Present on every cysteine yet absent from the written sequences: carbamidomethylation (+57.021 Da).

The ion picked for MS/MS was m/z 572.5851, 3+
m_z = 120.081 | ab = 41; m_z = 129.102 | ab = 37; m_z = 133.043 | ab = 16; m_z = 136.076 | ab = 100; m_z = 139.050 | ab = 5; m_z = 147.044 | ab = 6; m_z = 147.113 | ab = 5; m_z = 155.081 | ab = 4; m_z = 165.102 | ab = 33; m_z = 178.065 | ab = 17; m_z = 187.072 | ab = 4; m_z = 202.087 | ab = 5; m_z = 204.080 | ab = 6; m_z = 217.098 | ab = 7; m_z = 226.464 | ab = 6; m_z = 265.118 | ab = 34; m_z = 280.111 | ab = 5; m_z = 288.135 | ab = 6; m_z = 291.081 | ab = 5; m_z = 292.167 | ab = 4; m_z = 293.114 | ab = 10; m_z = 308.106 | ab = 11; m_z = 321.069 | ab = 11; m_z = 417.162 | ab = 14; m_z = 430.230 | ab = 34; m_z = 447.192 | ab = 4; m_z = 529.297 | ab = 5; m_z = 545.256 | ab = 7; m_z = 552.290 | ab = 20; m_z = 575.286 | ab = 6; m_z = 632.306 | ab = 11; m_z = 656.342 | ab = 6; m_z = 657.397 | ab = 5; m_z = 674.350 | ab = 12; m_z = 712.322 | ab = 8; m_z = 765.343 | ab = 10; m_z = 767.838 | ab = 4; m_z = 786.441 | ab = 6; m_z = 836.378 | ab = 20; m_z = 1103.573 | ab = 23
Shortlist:
* YECCPGYEKVPGEK [firm, 99%]
PTMs: only the fixed ones
Elemental formula: C74H110N18O25S2
Precursor error: +0.2 ppm
Share of listed intensity explained: 63%
Bonds covered: 8 of 13
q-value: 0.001
Source protein: Transforming growth factor-beta-induced protein ig-h3 (TGFBI, Q15582)
Location: 82-95
Observed mass: 1714.733 Da
Peptide ends: one end was not made by the enzyme
Order taken from the database: Y1-E2, P5-Y7, P11-E13
Peak annotations:
m_z = 120.081 | ab = 41 | assignment = unassigned; m_z = 129.102 | ab = 37 | assignment = y1-H2O; m_z = 133.043 | ab = 16 | assignment = imm(C(cam)); m_z = 136.076 | ab = 100 | assignment = imm(Y); m_z = 139.050 | ab = 5 | assignment = unassigned; m_z = 147.044 | ab = 6 | assignment = unassigned; m_z = 147.113 | ab = 5 | assignment = y1; m_z = 155.081 | ab = 4 | assignment = int. PG; m_z = 165.102 | ab = 33 | assignment = unassigned; m_z = 178.065 | ab = 17 | assignment = unassigned; m_z = 187.072 | ab = 4 | assignment = int. GE; m_z = 202.087 | ab = 5 | assignment = unassigned; m_z = 204.080 | ab = 6 | assignment = unassigned; m_z = 217.098 | ab = 7 | assignment = unassigned; m_z = 226.464 | ab = 6 | assignment = unassigned; m_z = 265.118 | ab = 34 | assignment = a2; m_z = 280.111 | ab = 5 | assignment = unassigned; m_z = 288.135 | ab = 6 | assignment = unassigned; m_z = 291.081 | ab = 5 | assignment = unassigned; m_z = 292.167 | ab = 4 | assignment = unassigned; m_z = 293.114 | ab = 10 | assignment = b2; m_z = 308.106 | ab = 11 | assignment = unassigned; m_z = 321.069 | ab = 11 | assignment = int. CC; m_z = 417.162 | ab = 14 | assignment = unassigned; m_z = 430.230 | ab = 34 | assignment = y4; m_z = 447.192 | ab = 4 | assignment = int. PGYE; m_z = 529.297 | ab = 5 | assignment = y5; m_z = 545.256 | ab = 7 | assignment = unassigned; m_z = 552.290 | ab = 20 | assignment = y10++; m_z = 575.286 | ab = 6 | assignment = int. PGYEK; m_z = 632.306 | ab = 11 | assignment = y11++; m_z = 656.342 | ab = 6 | assignment = unassigned; m_z = 657.397 | ab = 5 | assignment = y6; m_z = 674.350 | ab = 12 | assignment = int. PGYEKV; m_z = 712.322 | ab = 8 | assignment = y12++; m_z = 765.343 | ab = 10 | assignment = unassigned; m_z = 767.838 | ab = 4 | assignment = y13-H2O++; m_z = 786.441 | ab = 6 | assignment = y7; m_z = 836.378 | ab = 20 | assignment = unassigned; m_z = 1103.573 | ab = 23 | assignment = y10

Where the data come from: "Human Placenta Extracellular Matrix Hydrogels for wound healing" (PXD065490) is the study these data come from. Material from Homo sapiens was analysed. Sample details: material: decellularized placental extracellular matrix. The peptides result from digestion with trypsin. Acquired on Orbitrap Exploris 480.